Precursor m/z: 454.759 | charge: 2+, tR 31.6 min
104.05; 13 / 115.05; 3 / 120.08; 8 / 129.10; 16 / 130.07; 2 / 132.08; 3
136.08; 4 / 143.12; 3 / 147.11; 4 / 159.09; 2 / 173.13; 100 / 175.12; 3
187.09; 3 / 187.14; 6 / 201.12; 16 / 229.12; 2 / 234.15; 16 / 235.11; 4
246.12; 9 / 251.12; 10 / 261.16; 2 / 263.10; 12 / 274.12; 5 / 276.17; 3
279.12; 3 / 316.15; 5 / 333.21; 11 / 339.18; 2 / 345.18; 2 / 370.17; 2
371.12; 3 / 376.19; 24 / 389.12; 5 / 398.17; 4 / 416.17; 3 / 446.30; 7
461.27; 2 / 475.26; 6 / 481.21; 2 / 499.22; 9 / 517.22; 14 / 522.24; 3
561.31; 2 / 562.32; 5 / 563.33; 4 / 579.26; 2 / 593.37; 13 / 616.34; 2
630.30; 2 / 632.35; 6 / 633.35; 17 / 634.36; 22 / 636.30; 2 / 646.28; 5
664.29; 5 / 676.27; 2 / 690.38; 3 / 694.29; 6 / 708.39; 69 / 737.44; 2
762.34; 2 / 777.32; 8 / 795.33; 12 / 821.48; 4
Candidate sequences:
- SLDFLVSK, probability 0.99
Modified residues: none | Explained intensity: 59% | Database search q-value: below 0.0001 | Neutral mass: 907.503 Da | Residues the ladder does not order: none
Peak annotations:
mz,ion
173.13,a2
708.39,y6
376.19,internal-LDF
234.15,y2
129.10,y1-H2O
201.12,b2
593.37,y5
263.10,internal-DF
333.21,y3
120.08,imm(F)
446.30,y4
475.26,internal-DFLV
316.15,b3
147.11,y1
821.48,y7
235.11,internal-DF-CO
690.38,y6-H2O
229.12,internal-LD
261.16,internal-FL

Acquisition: The study's record names Cellulophaga lytica and Pseudosulfitobacter pseudonitzschiae. Experimental condition: material: cells from agar colonies; medium: RMAR agar (1.2% agar). enzyme=trypsin. Measured on Orbitrap Exploris 480 (HCD).